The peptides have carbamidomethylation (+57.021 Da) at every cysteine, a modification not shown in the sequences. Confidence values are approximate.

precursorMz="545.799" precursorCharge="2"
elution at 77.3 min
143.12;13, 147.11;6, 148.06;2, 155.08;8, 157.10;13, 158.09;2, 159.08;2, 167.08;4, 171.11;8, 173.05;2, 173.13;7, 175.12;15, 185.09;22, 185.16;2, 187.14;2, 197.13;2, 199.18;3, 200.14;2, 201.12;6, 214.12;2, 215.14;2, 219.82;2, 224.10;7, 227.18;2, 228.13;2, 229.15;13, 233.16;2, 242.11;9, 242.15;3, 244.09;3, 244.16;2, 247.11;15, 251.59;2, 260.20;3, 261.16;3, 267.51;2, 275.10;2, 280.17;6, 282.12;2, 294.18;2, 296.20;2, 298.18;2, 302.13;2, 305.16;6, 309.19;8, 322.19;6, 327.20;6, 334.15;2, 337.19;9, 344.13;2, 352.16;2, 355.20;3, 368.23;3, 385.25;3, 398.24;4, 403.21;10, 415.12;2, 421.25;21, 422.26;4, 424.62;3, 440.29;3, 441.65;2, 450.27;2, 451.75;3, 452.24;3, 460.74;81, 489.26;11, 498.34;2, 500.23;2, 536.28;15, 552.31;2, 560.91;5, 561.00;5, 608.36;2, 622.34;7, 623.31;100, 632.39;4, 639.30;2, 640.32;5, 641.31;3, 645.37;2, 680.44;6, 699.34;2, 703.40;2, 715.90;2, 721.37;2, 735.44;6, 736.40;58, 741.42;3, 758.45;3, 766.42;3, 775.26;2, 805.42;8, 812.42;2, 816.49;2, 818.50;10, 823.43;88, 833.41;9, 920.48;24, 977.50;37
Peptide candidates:
1. LGPSISDVFR [99%]
PTMs: none; Elemental formula: C49H79N13O15; Calculated monoisotopic mass: 1089.5819 Da; Explained intensity: 73%; Protein's organism: Homo sapiens; Order not shown by the fragments: none
Ion assignments: 175.12 -> y1, 322.19 -> y2, 421.25 -> y3, 536.28 -> y4, 623.31 -> y5, 736.40 -> y6, 823.43 -> y7, 920.48 -> y8, 460.74 -> y8++, 977.50 -> y9, 489.26 -> y9++, 171.11 -> b2, 355.20 -> b4, 158.09 -> y1-NH3, 305.16 -> y2-NH3, 805.42 -> y7-H2O, 403.21 -> y7-H2O++, 337.19 -> b4-H2O, 450.27 -> b5-H2O, 143.12 -> a2, 327.20 -> a4, 155.08 -> internal GP, 157.10 -> internal PS-CO, 167.08 -> internal PS-H2O, 173.13 -> internal SI-CO, 185.09 -> internal PS, 201.12 -> internal SI, 224.10 -> internal GPS-H2O, 242.11 -> internal GPS, 280.17 -> internal PSI-H2O, 298.18 -> internal PSI, 302.13 -> internal SDV, 500.23 -> internal PSISD

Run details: The sample was sourced from Homo sapiens. The sample: strain: NB4; material: cells; medium: RPMI-1640; method: label-free nanoLC-MS/MS, Q Exactive, Top10 HCD. Fragmentation method: HCD.